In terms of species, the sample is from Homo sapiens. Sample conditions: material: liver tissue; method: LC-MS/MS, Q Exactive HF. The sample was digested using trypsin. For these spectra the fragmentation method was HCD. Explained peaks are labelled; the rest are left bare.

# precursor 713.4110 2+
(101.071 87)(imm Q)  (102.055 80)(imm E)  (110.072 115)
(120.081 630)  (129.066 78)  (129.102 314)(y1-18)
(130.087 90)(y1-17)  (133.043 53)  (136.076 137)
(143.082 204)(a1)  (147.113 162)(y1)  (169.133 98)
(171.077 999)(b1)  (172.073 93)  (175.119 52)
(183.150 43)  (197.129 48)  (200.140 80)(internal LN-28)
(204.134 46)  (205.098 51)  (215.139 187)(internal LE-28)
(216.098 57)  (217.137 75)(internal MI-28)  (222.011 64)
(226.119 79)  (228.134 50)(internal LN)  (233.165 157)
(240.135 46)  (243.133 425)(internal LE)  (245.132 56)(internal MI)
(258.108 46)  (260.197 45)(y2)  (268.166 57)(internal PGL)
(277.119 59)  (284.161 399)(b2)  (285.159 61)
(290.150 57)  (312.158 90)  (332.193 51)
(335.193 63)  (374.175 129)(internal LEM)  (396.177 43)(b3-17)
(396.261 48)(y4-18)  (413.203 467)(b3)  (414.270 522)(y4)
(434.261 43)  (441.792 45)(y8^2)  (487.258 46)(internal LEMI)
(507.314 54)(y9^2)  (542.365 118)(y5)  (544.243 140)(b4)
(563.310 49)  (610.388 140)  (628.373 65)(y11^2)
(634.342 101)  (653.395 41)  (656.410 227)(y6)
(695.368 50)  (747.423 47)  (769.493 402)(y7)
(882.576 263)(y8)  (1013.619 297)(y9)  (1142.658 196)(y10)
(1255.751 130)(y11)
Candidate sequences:
  [Acetyl]-QLEMILNKPGLK: 99%
Modified residues: acetylation on the N-terminus; Mass error: +0.9 ppm; Cleavages seen: 10 of 11; Observed mass: 1424.807 Da; Order not fixed by the main ion series: P9-G10